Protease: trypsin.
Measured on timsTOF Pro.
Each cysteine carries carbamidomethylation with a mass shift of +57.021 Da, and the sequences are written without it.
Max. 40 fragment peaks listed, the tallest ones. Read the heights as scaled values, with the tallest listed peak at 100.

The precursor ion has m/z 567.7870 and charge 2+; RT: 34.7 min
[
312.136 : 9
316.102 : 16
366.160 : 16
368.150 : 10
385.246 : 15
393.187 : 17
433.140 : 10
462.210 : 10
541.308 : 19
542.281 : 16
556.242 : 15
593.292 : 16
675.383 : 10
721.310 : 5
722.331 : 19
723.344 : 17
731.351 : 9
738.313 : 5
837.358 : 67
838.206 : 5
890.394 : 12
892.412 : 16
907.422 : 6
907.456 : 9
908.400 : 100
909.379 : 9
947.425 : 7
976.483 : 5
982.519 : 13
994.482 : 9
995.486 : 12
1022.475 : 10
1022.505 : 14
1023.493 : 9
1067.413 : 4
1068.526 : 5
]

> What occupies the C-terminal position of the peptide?
Lysine [K].

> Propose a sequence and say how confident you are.
LLADELSDMK
Match confidence: 99%

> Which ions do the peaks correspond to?
393.19  y3
462.21  y4-H2O
542.28  b5
593.29  y5
722.33  y6
837.36  y7
890.39  y8-H2O
908.40  y8